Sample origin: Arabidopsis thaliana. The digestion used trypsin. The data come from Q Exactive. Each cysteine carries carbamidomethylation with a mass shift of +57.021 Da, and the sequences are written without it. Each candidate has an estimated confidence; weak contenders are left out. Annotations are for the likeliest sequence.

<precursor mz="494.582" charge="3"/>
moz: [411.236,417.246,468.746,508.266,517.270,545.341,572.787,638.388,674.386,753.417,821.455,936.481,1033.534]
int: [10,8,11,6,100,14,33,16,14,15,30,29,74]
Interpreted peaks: 417.246 y3 +LER, 545.341 y4 +K, 674.386 y5 +E, 821.455 y6 +F, 411.236 y6^2+, 936.481 y7 +D, 468.746 y7^2+, 1033.534 y8 +P, 517.270 y8^2+, 508.266 y8-18^2+, 572.787 y9-18^2+
Match: GVYEPDFEKLER (prob. 99%)
Molecular formula: C67H100N16O22; Share of listed intensity explained: 92%; Backbone bonds with an ion: 6 of 11; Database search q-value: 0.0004; Neutral mass: 1480.724 Da; Specificity: one end was not made by the enzyme; Stretches of unproven order: G1-E4, L10-R12